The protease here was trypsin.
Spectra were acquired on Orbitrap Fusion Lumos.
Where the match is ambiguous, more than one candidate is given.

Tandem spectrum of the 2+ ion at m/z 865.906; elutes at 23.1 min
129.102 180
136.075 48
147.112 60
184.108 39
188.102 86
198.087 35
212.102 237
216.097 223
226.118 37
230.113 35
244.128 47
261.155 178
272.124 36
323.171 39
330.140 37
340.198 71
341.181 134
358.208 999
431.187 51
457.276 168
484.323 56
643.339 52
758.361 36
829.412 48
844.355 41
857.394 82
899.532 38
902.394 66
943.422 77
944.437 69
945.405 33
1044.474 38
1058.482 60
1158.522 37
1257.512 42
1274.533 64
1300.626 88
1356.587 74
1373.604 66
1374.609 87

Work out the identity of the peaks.
147.112 is y(1) +K; 261.155 is y(2) +N; 358.208 is y(3) +P; 457.276 is y(4) +V; 643.339 is y(6) +GE; 829.412 is y(7) +W; 944.437 is y(8) +D; 1058.482 is y(9) +N; 1300.626 is y(12) +GGK; 758.361 is y(14)^2 +NT; 216.097 is b(2) +NT; 330.140 is b(3) +N; 431.187 is b(4) +T; 902.394 is b(9); 1274.533 is b(12) +WGE; 1373.604 is b(13) +V; 129.102 is y(1)-18; 244.128 is y(2)-17; 340.198 is y(3)-18; 341.181 is y(3)-17; 198.087 is b(2)-18; 1257.512 is b(12)-17; 1356.587 is b(13)-17; 188.102 is a(2); 857.394 is precursor-17^2; 184.108 is int PN-28; 212.102 is int PN; 1374.609 is b(13) M+1

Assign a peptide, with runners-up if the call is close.
NTNTGGKNDWGEVPNK
Probability correct: 99%

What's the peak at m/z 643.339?
The peak at m/z 643.339 comes from y(6), that is, the last 6 residues (GEVPNK), charge 1+.

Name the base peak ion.
m/z 358.208 is due to y(3), that is, the last 3 residues (PNK), charge 1+.

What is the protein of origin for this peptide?
Hemin receptor (CTM58_03775, A0A2M8TTK2), residues 320 to 335; it is shared, with other genes numbering 12.

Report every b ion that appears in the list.
b2, b3, b4, b9, b12 and b13.